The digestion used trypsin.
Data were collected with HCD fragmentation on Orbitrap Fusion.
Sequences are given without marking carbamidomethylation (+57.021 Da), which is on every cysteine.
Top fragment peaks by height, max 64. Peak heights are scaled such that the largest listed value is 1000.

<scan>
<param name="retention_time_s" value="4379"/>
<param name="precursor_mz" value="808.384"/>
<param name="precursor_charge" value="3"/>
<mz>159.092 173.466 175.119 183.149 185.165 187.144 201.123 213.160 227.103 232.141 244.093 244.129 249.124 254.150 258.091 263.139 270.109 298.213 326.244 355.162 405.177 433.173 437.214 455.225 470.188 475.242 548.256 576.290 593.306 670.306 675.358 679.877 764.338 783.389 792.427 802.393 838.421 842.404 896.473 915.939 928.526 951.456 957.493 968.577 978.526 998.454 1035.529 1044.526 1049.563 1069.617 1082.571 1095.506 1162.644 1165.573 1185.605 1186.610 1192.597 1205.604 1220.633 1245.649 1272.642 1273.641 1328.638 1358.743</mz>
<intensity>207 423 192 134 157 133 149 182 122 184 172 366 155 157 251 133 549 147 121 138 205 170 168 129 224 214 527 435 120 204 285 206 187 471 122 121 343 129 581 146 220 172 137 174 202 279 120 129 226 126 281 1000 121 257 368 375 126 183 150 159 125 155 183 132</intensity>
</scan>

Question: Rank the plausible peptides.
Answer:
* IPEQDSLLPGDYPCYVTGWGR [99%]

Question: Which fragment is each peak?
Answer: 159.092: Imm-W | 175.119: y1 | 183.149: a2 | 201.123: int SL | 227.103: int PE | 232.141: y2 | 244.093: int QD | 258.091: int PC | 263.139: int YV | 270.109: int PGD | 355.162: int PEQ | 433.173: int PGDY | 470.188: int PEQD | 475.242: y4 | 548.256: y9++ | 576.290: y5 | 670.306: b6 | 675.358: y6 | 764.338: y13++ | 783.389: b7 | 838.421: y7 | 896.473: b8 | 998.454: y8 | 1095.506: y9 | 1165.573: b11 | 1328.638: b12

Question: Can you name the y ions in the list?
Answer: y1, y2, y4, y5, y6, y7, y8, y9 and y13.

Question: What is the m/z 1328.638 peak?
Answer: It is b12 at m/z 1328.638: the first 12 residues (IPEQDSLLPGDY), charge 1+.

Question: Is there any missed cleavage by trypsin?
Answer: No, none.

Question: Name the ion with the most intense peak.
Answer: m/z 1095.506, ion y9, the last 9 residues (PCYVTGWGR), charge 1+.